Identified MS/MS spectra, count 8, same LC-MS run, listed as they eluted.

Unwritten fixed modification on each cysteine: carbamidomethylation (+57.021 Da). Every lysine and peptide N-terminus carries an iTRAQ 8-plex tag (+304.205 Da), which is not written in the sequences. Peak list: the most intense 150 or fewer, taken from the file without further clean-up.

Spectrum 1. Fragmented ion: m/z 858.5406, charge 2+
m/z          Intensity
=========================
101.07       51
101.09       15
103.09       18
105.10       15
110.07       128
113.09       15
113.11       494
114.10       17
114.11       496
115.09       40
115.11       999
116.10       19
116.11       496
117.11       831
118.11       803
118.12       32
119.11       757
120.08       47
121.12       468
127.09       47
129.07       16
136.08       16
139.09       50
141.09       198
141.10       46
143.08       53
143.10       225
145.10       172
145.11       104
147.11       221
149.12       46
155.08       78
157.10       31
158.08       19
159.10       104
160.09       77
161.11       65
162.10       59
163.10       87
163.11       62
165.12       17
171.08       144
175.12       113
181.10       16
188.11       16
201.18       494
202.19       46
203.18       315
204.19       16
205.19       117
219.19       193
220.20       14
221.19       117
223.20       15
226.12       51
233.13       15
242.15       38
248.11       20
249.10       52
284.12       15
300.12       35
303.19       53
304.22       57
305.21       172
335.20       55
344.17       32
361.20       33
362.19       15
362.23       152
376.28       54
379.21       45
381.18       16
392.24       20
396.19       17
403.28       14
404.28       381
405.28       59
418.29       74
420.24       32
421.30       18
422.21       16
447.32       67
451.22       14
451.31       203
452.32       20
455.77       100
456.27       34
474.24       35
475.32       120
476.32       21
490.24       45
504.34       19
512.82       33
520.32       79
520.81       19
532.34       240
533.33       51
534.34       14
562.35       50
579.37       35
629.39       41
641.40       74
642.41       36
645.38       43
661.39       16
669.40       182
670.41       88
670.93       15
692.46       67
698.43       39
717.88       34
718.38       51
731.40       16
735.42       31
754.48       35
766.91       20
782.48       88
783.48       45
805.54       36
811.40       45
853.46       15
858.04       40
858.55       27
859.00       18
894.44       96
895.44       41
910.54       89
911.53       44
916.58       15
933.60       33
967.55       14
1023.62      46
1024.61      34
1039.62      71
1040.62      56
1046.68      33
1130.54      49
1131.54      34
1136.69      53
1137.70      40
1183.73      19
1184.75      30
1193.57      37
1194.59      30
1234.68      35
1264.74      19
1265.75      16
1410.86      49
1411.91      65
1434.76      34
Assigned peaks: y_1 = 451.31 | y_2 = 579.37 | y_3 = 692.46 | y_4 = 805.54 | y_4^2 = 403.28 | y_5 = 933.60 | y_6 = 1046.68 | y_7 = 1183.73 | b_1 = 404.28 | b_2 = 532.34 | b_3 = 669.40 | b_4 = 782.48 | b_5 = 910.54 | b_5^2 = 455.77 | b_6 = 1023.62 | b_7 = 1136.69 | b_8 = 1264.74 | y_2-NH3 = 562.35 | y_5-NH3 = 916.58 | a_1 = 376.28 | a_2 = 504.34 | a_3 = 641.40 | a_4 = 754.48 | prec^2 = 858.04 | internal QHI = 379.21 | Imm-Q = 101.07 | Imm-H = 110.07 | cleaved tag = 305.21 | reporter = 113.11 | reporter = 114.10 | reporter = 114.11 | reporter = 115.11 | reporter = 116.10 | reporter = 116.11 | reporter = 117.11 | reporter = 118.11 | reporter = 118.12 | reporter = 119.11 | reporter = 121.12 | b_1 13C = 405.28 | y_1 13C = 452.32 | b_5^2 13C = 456.27 | a_3 13C = 642.41 | prec^2 13C = 858.55 | b_5 13C = 911.53 | b_7 13C = 1137.70 | b_8 13C = 1265.75
Best hit: VQHIQLLQK isolated at M+1, 99%
PTMs: only the fixed ones
Calculated monoisotopic mass: 1714.0715 Da
Matched intensity: 57%
Protein: Fibrinogen alpha chain (FGA, P02671)

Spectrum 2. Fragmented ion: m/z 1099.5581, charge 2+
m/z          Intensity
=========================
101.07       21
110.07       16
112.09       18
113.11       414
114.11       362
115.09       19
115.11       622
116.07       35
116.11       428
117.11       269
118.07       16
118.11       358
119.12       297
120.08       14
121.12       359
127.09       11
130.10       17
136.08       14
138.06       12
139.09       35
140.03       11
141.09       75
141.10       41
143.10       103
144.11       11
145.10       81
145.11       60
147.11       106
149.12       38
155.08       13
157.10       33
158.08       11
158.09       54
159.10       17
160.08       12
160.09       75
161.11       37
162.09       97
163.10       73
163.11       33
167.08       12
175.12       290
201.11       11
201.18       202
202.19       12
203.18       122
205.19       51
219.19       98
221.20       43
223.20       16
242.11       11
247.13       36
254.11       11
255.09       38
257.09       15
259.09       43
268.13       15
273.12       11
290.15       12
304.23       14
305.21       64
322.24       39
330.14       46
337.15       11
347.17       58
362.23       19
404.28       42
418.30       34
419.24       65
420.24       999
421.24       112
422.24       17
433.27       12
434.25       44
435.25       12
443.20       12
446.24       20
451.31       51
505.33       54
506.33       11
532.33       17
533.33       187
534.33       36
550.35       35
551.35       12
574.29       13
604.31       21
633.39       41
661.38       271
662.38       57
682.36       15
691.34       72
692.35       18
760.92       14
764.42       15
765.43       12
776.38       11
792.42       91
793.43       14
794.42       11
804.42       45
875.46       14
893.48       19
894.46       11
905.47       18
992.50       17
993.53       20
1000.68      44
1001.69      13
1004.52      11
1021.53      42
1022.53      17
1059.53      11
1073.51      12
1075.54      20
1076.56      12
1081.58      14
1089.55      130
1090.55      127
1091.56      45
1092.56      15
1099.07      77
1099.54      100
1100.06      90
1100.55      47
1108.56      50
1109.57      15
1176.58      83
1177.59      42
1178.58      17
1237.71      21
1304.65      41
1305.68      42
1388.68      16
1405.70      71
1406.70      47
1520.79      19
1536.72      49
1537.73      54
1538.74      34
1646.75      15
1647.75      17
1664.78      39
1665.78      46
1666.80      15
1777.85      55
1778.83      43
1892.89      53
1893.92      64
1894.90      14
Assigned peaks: y_1 = 175.12 | y_2 = 290.15 | y_3 = 347.17 | y_4 = 446.24 | y_6 = 604.31 | y_7 = 691.34 | y_8 = 804.42 | y_9 = 905.47 | y_10 = 992.50 | y_11 = 1089.55 | y_12 = 1176.58 | y_13 = 1304.65 | y_14 = 1405.70 | y_15 = 1536.72 | y_16 = 1664.78 | y_17 = 1777.85 | b_1 = 420.24 | b_2 = 533.33 | b_3 = 661.38 | b_4 = 792.42 | b_5 = 893.48 | b_6 = 1021.53 | b_7 = 1108.56 | y_1-NH3 = 158.09 | y_2-NH3 = 273.12 | y_3-NH3 = 330.14 | y_14-NH3 = 1388.68 | y_16-H2O = 1646.75 | y_16-NH3 = 1647.75 | b_5-H2O = 875.46 | b_6-NH3 = 1004.52 | a_2 = 505.33 | a_3 = 633.39 | a_4 = 764.42 | a_6 = 993.53 | internal VG = 157.10 | Imm-Q = 101.07 | Imm-R-NH3 = 112.09 | reporter = 113.11 | reporter = 114.11 | reporter = 115.11 | reporter = 116.11 | reporter = 117.11 | reporter = 118.11 | reporter = 119.12 | reporter = 121.12 | b_1 13C = 421.24 | b_1 13C2 = 422.24 | a_2 13C = 506.33 | b_2 13C = 534.33 | b_3 13C = 662.38 | y_7 13C = 692.35 | a_4 13C = 765.43 | b_4 13C = 793.43 | b_4 13C2 = 794.42 | b_6 13C = 1022.53 | y_11 13C = 1090.55 | y_11 13C2 = 1091.56 | y_11 13C3 = 1092.56 | b_7 13C = 1109.57 | y_12 13C = 1177.59 | y_14 13C = 1406.70 | y_15 13C = 1537.73 | y_15 13C2 = 1538.74 | y_16 13C = 1665.78 | y_16 13C2 = 1666.80
Best hit: DIQMTQSPSTLSASVGDR isolated at M+1, 99%
PTMs: only the fixed ones
Calculated monoisotopic mass: 2196.0999 Da
Matched intensity: 69%

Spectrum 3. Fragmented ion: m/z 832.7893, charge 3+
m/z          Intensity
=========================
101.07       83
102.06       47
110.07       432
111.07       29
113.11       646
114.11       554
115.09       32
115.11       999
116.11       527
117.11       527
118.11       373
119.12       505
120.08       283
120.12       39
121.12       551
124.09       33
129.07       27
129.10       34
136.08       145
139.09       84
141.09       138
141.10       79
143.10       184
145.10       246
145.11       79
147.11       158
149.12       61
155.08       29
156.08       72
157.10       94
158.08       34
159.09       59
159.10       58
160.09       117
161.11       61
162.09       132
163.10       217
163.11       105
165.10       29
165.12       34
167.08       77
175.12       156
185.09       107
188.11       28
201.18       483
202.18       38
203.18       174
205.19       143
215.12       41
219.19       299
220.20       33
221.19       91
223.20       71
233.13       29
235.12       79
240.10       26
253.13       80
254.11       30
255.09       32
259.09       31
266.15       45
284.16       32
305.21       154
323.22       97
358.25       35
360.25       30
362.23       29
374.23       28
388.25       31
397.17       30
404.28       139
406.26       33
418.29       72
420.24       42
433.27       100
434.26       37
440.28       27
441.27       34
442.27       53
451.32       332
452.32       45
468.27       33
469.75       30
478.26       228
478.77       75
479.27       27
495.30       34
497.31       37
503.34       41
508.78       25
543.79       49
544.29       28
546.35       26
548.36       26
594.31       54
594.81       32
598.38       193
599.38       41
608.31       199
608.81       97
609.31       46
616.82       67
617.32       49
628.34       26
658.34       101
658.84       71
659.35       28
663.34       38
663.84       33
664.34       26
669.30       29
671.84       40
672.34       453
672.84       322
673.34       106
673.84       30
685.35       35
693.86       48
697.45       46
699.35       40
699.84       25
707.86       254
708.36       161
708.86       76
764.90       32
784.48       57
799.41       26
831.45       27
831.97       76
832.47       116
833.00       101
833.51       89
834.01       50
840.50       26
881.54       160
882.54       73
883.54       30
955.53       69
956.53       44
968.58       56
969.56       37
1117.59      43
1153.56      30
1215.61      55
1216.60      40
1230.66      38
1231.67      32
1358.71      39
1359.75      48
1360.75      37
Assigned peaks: y_1 = 451.32 | y_2 = 598.38 | y_3 = 697.45 | y_4 = 784.48 | y_5 = 881.54 | y_5^2 = 441.27 | y_6 = 968.58 | b_1 = 442.27 | b_4 = 840.50 | b_5 = 955.53 | b_5^2 = 478.26 | b_6^2 = 543.79 | b_7 = 1215.61 | b_7^2 = 608.31 | b_8^2 = 672.34 | b_9^2 = 707.86 | b_5-NH3^2 = 469.75 | b_8-H2O^2 = 663.34 | b_9-NH3^2 = 699.35 | b_11-NH3^2 = 799.41 | internal PSV-H2O = 266.15 | internal PSV = 284.16 | Imm-Q = 101.07 | Imm-E = 102.06 | Imm-H = 110.07 | reporter = 113.11 | reporter = 114.11 | reporter = 115.11 | reporter = 116.11 | reporter = 117.11 | reporter = 118.11 | reporter = 119.12 | reporter = 120.12 | reporter = 121.12 | Imm-H 13C = 111.07 | b_5^2 13C = 478.77 | b_5^2 13C2 = 479.27 | b_6^2 13C = 544.29 | y_2 13C = 599.38 | b_7^2 13C = 608.81 | b_7^2 13C2 = 609.31 | b_8-H2O^2 13C = 663.84 | b_8-H2O^2 13C2 = 664.34 | b_8^2 13C = 672.84 | b_8^2 13C2 = 673.34 | b_8^2 13C3 = 673.84 | b_9^2 13C = 708.36 | b_9^2 13C2 = 708.86 | y_5 13C = 882.54 | y_5 13C2 = 883.54 | b_5 13C = 956.53
Best hit: HRLEDMEQALSPSVFK isolated at M+1, 99%
PTMs: only the fixed ones
Calculated monoisotopic mass: 2494.3464 Da
Matched intensity: 55%
Protein: Plasma protease C1 inhibitor (SERPING1, P05155)

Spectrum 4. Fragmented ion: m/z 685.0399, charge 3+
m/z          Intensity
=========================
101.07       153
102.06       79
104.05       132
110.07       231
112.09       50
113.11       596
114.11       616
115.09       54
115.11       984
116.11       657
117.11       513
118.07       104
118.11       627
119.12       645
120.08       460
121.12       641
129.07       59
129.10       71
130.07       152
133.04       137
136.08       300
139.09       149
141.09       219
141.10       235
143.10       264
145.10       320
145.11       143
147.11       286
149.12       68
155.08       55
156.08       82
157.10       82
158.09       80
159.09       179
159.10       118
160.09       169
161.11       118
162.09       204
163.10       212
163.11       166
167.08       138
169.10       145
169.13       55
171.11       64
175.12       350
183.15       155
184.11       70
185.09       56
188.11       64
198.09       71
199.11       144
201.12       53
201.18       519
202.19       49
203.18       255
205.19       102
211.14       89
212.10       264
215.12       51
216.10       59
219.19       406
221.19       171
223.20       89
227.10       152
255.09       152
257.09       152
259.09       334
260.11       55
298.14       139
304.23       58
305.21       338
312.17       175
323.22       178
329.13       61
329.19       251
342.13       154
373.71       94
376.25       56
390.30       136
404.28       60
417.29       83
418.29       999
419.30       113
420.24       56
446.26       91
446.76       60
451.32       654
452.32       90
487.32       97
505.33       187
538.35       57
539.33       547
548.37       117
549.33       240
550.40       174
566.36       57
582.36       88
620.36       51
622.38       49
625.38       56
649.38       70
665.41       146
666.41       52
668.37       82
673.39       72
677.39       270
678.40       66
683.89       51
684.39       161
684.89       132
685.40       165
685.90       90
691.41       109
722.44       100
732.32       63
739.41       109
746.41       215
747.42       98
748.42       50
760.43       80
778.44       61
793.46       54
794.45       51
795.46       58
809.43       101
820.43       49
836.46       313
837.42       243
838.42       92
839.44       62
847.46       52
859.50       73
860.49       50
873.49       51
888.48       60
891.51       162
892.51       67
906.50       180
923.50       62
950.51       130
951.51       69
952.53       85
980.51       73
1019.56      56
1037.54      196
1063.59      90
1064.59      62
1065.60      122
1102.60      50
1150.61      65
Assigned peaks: y_1 = 451.32 | y_2 = 550.40 | y_3 = 665.41 | y_4 = 794.45 | y_5 = 891.51 | y_5^2 = 446.26 | y_7 = 1102.60 | b_1 = 418.29 | b_2 = 549.33 | b_3 = 677.39 | b_4 = 837.42 | b_5 = 950.51 | y_5-H2O = 873.49 | a_1 = 390.30 | a_4 = 809.43 | internal PED = 342.13 | Imm-Q = 101.07 | Imm-E = 102.06 | Imm-M = 104.05 | Imm-C(cam) = 133.04 | cleaved tag = 305.21 | reporter = 113.11 | reporter = 114.11 | reporter = 115.11 | reporter = 116.11 | reporter = 117.11 | reporter = 118.11 | reporter = 119.12 | reporter = 121.12 | b_1 13C = 419.30 | y_5^2 13C = 446.76 | y_1 13C = 452.32 | y_3 13C = 666.41 | b_3 13C = 678.40 | y_4 13C = 795.46 | b_4 13C = 838.42 | y_5 13C = 892.51 | b_5 13C = 951.51
Best hit: LMQCLPNPEDVK isolated at M+1, 98%
PTMs: only the fixed ones
Calculated monoisotopic mass: 2051.1005 Da
Matched intensity: 41%
Protein: C4b-binding protein alpha chain (C4BPA, P04003)

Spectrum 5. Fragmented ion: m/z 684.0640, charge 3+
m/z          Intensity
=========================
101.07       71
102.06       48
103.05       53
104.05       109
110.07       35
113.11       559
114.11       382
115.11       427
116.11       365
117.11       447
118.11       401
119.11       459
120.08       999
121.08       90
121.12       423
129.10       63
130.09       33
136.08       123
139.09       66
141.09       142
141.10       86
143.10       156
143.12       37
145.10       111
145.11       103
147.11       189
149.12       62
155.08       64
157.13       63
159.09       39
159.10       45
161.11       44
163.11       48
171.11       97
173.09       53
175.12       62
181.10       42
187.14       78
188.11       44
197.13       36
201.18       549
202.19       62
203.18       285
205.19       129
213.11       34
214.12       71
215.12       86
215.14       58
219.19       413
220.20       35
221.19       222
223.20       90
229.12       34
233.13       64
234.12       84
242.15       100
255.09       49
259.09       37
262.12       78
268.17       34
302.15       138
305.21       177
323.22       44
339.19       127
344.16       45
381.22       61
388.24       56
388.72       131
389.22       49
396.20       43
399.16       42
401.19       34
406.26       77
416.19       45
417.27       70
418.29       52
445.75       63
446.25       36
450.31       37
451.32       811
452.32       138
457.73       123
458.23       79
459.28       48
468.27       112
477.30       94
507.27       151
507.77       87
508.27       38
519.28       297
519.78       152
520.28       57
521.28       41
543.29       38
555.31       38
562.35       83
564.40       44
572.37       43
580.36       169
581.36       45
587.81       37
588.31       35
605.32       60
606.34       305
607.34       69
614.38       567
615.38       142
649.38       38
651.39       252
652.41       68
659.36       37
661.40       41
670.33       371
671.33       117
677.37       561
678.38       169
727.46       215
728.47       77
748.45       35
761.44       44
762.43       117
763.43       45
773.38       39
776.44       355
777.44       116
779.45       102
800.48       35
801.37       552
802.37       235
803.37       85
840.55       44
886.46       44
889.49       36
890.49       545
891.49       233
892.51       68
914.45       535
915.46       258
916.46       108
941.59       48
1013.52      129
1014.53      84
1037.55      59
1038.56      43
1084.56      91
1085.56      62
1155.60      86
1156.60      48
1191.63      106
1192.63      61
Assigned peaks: y_1 = 451.32 | y_2 = 614.38 | y_3 = 727.46 | y_4 = 840.55 | y_5 = 941.59 | y_7^2 = 580.36 | b_1 = 406.26 | b_2 = 477.30 | b_3 = 606.34 | b_4 = 677.37 | b_5 = 776.44 | b_6 = 890.49 | b_7 = 1037.55 | b_2-H2O = 459.28 | b_4-H2O = 659.36 | b_9-H2O = 1191.63 | a_4 = 649.38 | a_5 = 748.45 | Imm-E = 102.06 | Imm-Y = 136.08 | cleaved tag = 305.21 | reporter = 113.11 | reporter = 114.11 | reporter = 115.11 | reporter = 116.11 | reporter = 117.11 | reporter = 118.11 | reporter = 119.11 | reporter = 121.12 | y_1 13C = 452.32 | b_3 13C = 607.34 | y_2 13C = 615.38 | b_4 13C = 678.38 | y_3 13C = 728.47 | b_5 13C = 777.44 | b_6 13C = 891.49 | b_7 13C = 1038.56 | b_9-H2O 13C = 1192.63
Best hit: TAEAVNFATLLYK isolated at M+1, 99%
PTMs: only the fixed ones
Calculated monoisotopic mass: 2048.1768 Da
Matched intensity: 43%
Protein: Ankyrin-1 (ANK1, P16157)

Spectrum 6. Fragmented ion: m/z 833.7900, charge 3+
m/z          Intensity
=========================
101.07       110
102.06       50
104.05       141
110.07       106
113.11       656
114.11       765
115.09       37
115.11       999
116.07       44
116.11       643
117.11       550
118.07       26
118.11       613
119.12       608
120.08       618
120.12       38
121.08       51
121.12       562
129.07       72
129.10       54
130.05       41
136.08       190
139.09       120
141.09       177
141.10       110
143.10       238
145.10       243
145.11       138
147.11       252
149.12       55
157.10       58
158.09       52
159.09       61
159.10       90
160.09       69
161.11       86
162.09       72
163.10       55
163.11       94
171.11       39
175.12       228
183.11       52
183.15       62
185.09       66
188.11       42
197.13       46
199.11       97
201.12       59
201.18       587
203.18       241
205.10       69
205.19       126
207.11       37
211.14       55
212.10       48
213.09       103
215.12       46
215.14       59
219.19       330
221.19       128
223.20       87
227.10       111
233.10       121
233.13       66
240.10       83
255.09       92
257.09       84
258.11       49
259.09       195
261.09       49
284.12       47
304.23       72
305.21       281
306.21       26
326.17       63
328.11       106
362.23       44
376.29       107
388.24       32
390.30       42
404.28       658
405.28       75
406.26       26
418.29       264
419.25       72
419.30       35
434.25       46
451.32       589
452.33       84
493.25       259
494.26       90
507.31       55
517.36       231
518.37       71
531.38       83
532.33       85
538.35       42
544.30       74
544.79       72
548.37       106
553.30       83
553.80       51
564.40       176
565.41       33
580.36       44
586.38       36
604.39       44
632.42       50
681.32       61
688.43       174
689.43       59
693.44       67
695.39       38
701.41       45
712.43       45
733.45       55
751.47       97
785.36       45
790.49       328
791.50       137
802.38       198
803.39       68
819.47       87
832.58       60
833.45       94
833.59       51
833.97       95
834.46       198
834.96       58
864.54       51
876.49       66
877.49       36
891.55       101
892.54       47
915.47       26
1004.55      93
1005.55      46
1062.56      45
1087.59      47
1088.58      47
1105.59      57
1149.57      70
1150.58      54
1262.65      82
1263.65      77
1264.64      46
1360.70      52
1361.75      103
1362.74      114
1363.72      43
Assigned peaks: y_1 = 451.32 | y_2 = 564.40 | y_3 = 693.44 | y_4 = 790.49 | y_5 = 891.55 | b_1 = 404.28 | b_2 = 517.36 | b_4 = 688.43 | b_5 = 819.47 | b_6 = 876.49 | b_7 = 1004.55 | b_8 = 1105.59 | b_8-H2O = 1087.59 | b_8-NH3 = 1088.58 | a_1 = 376.29 | Imm-Q = 101.07 | Imm-E = 102.06 | Imm-M = 104.05 | cleaved tag = 305.21 | reporter = 113.11 | reporter = 114.11 | reporter = 115.11 | reporter = 116.11 | reporter = 117.11 | reporter = 118.11 | reporter = 119.12 | reporter = 120.12 | reporter = 121.12 | cleaved tag 13C = 306.21 | b_1 13C = 405.28 | b_2 13C = 518.37 | y_2 13C = 565.41 | b_4 13C = 689.43 | y_4 13C = 791.50 | b_6 13C = 877.49 | b_7 13C = 1005.55
Best hit: VIGNMGQTMEQLTPELK isolated at M+2, 95%
PTMs: only the fixed ones
Calculated monoisotopic mass: 2496.3541 Da
Matched intensity: 46%
Protein: Apolipoprotein B-100 (APOB, P04114)

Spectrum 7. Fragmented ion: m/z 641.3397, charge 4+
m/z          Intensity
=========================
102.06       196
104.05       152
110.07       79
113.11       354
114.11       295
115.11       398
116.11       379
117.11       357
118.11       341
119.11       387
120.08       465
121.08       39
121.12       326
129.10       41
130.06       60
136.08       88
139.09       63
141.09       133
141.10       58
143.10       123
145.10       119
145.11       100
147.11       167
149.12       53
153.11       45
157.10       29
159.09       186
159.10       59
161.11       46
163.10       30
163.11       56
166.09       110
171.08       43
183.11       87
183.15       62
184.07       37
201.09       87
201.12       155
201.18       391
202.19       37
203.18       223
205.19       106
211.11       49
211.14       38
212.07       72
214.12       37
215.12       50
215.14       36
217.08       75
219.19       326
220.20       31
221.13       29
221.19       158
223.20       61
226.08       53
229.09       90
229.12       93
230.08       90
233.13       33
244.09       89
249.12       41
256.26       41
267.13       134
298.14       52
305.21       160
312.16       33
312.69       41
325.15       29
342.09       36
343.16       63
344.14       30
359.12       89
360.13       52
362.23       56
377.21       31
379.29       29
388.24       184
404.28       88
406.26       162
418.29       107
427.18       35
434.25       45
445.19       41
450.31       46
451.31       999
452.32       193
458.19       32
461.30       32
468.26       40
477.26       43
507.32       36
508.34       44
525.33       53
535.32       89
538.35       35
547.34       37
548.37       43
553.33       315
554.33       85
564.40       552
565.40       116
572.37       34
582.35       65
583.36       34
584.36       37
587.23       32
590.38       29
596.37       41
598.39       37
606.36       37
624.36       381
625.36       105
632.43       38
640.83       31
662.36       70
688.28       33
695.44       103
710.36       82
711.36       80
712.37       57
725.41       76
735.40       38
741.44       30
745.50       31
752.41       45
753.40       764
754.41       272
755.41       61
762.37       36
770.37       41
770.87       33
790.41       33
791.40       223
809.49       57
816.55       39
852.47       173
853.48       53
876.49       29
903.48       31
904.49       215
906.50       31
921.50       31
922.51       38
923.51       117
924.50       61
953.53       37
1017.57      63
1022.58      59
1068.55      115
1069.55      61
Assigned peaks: y_1 = 451.31 | y_2 = 564.40 | y_3 = 695.44 | y_4 = 809.49 | b_1 = 406.26 | b_2 = 553.33 | b_3 = 624.36 | b_4 = 753.40 | b_5 = 852.47 | b_6 = 953.53 | b_7 = 1068.55 | y_5-NH3 = 906.50 | b_2-H2O = 535.32 | b_3-H2O = 606.36 | b_4-H2O = 735.40 | a_2 = 525.33 | a_3 = 596.37 | a_4 = 725.41 | internal LDN = 343.16 | internal DLD = 344.14 | internal DNE = 359.12 | internal NNM = 360.13 | internal EVTD = 445.19 | internal DLDN = 458.19 | Imm-E = 102.06 | Imm-M = 104.05 | cleaved tag = 305.21 | reporter = 113.11 | reporter = 114.11 | reporter = 115.11 | reporter = 116.11 | reporter = 117.11 | reporter = 118.11 | reporter = 119.11 | reporter = 121.12 | y_1 13C = 452.32 | b_2 13C = 554.33 | y_2 13C = 565.40 | b_3 13C = 625.36 | b_4 13C = 754.41 | b_4 13C2 = 755.41 | b_5 13C = 853.48 | b_7 13C = 1069.55
Best hit: TFAEVTDLDNEVNNMLK isolated at M+1, 95%
PTMs: only the fixed ones
Calculated monoisotopic mass: 2560.3304 Da
Matched intensity: 52%
Protein: Laminin subunit gamma-1 (LAMC1, P11047)

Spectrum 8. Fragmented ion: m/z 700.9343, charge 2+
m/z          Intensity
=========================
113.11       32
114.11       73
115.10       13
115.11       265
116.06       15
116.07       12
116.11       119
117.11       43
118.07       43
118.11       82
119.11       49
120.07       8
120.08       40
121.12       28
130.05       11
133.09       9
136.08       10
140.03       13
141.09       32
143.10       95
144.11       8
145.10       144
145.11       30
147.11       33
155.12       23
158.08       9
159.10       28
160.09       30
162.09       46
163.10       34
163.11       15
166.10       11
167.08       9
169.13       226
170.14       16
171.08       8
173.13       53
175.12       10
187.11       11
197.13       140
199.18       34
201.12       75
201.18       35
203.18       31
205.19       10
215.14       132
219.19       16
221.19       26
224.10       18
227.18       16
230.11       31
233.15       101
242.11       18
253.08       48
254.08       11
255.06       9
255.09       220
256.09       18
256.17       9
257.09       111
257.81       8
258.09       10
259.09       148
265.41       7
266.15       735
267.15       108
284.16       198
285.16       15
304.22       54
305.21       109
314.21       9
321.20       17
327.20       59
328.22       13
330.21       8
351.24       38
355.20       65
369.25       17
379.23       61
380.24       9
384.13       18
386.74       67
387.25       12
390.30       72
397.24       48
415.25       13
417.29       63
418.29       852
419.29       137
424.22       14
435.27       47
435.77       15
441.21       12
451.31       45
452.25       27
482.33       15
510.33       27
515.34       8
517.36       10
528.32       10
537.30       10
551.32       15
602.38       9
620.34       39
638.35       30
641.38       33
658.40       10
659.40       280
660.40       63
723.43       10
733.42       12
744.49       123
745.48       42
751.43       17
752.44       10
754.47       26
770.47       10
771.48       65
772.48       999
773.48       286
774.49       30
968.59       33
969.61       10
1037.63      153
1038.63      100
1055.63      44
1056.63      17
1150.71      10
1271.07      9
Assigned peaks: y_2 = 233.15 | b_1 = 418.29 | b_2 = 515.34 | b_3 = 602.38 | b_4 = 659.40 | b_5 = 772.48 | b_7 = 968.59 | b_8 = 1055.63 | y_2-H2O = 215.14 | y_3-H2O = 328.22 | y_4-H2O = 415.25 | b_4-H2O = 641.38 | b_5-H2O = 754.47 | b_8-H2O = 1037.63 | b_9-H2O = 1150.71 | a_1 = 390.30 | a_5 = 744.49 | internal PV-CO = 169.13 | internal SL-CO = 173.13 | internal VS = 187.11 | internal PV = 197.13 | internal LL-CO = 199.18 | internal SL = 201.12 | internal PSG-H2O = 224.10 | internal LL = 227.18 | internal PSG = 242.11 | internal PVS-H2O = 266.15 | internal PVS = 284.16 | internal PSGL = 355.20 | internal PVSLL = 510.33 | internal PSGLPV = 551.32 | cleaved tag = 305.21 | reporter = 113.11 | reporter = 114.11 | reporter = 115.11 | reporter = 116.11 | reporter = 117.11 | reporter = 118.11 | reporter = 119.11 | reporter = 121.12 | internal PV-CO 13C = 170.14 | internal PVS-H2O 13C = 267.15 | internal PVS 13C = 285.16 | b_1 13C = 419.29 | b_4 13C = 660.40 | a_5 13C = 745.48 | b_5 13C = 773.48 | b_5 13C2 = 774.49 | b_8-H2O 13C = 1038.63 | b_8 13C = 1056.63
Best hit: LPSGLPVSLLT, 99%
PTMs: only the fixed ones
Calculated monoisotopic mass: 1399.8593 Da
Matched intensity: 72%
Protein: Lumican (LUM, P51884)

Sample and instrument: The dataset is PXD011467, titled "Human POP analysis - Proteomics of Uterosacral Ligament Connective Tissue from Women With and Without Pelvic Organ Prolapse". The analysed material came from Homo sapiens. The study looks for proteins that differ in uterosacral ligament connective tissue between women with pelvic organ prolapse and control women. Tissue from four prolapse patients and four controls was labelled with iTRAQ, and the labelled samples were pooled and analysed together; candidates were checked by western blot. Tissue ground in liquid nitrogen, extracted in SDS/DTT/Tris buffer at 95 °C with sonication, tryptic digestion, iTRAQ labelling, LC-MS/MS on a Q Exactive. Experimental condition: material: uterosacral ligament connective tissue. Protein digestion was performed with trypsin. The data come from Q Exactive.